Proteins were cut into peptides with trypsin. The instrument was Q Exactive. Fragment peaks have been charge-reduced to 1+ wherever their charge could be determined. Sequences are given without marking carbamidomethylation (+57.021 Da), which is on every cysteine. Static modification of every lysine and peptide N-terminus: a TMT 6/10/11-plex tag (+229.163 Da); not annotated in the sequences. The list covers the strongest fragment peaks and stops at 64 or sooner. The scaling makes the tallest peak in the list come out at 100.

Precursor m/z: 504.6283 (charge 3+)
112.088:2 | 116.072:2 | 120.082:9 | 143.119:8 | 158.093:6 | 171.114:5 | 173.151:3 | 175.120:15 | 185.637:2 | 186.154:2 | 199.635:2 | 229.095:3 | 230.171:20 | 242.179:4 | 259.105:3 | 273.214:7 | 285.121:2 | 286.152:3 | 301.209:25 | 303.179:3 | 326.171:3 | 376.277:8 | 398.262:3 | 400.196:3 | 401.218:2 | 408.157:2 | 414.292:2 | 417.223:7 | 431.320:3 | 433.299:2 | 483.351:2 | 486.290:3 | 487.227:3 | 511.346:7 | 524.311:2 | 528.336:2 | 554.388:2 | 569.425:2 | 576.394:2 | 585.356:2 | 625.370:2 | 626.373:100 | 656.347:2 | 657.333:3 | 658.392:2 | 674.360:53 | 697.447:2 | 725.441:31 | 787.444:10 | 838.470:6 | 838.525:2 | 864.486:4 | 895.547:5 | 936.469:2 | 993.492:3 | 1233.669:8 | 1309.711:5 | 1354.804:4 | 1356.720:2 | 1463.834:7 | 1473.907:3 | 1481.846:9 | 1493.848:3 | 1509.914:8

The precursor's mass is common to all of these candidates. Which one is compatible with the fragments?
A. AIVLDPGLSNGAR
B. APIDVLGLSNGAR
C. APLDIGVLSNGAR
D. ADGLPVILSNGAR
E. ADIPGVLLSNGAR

The peptide is APIDVLGLSNGAR (B).

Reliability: 99%
Annotation: 112.088 (imm(R-NH3)), 143.119 (int. LG-CO), 158.093 (y(1)-NH3+), 171.114 (int. LG), 175.120 (y(1)+), 230.171 (tag ion), 259.105 (int. SNG), 273.214 (a(1)+), 286.152 (y(3)-NH3+), 301.209 (b(1)+), 303.179 (y(3)+), 326.171 (int. PID), 398.262 (b(2)+), 400.196 (y(4)-NH3+), 417.223 (y(4)+), 483.351 (a(3)+), 487.227 (y(5)-NH3+), 511.346 (b(3)+), 626.373 (b(4)+), 656.347 (y(7)-H2O+), 657.333 (y(7)-NH3+), 674.360 (y(7)+), 697.447 (a(5)+), 725.441 (b(5)+), 787.444 (y(8)+), 838.525 (b(6)+), 895.547 (b(7)+)